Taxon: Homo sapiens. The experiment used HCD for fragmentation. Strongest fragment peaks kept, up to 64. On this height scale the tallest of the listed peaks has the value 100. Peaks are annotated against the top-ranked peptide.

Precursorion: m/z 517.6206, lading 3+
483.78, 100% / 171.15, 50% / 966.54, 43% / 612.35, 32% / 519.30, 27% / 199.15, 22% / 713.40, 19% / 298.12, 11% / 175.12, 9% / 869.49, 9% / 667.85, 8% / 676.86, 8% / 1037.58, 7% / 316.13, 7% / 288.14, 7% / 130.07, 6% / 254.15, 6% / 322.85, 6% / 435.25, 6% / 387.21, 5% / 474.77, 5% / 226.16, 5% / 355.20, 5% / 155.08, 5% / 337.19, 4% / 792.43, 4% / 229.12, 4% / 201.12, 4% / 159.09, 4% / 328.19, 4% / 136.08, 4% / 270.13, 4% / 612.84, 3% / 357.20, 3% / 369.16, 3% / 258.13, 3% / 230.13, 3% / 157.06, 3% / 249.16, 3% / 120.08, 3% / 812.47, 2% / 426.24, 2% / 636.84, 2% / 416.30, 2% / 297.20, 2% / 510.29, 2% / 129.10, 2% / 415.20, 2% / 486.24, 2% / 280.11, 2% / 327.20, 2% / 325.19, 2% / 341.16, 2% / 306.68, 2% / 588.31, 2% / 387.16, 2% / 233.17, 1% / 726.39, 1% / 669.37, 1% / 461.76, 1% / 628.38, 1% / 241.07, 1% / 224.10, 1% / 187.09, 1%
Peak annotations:
155.08 internal PG
159.09 W immonium
171.15 a2
175.12 y1
199.15 b2
201.12 internal VT
226.16 internal PK
229.12 internal VE
230.13 internal WA-CO
254.15 internal PGV
258.13 internal WA
288.14 internal EW-CO
298.12 internal EW-H2O
306.68 y5 2+
316.13 internal EW
325.19 internal APGV
327.20 internal TPK
328.19 b3
355.20 internal PGVT
357.20 y6 2+
415.20 internal VEW
426.24 y8-H2O 2+
435.25 y8 2+
474.77 y9-H2O 2+
483.78 y9 2+
486.24 internal VEWA
510.29 y10-H2O 2+
519.30 y10 2+
612.35 y5
667.85 y12-H2O 2+
676.86 y12 2+
713.40 y6
726.39 y13 2+
812.47 y7
869.49 y8
966.54 y9
1037.58 y10
ID: VVEWAPGVTPKPDR
Confidence: very strong
PTMs: none
Theoretical neutral mass: 1549.8253 Da
Mass error: +9.5 ppm
Share of listed intensity explained: 86%
Bond coverage: 10 of 13
From protein: RAS guanyl-releasing protein 4 (RASGRP4, Q8TDF6)
Organism: Homo sapiens
Precursor neutral mass: 1549.840 Da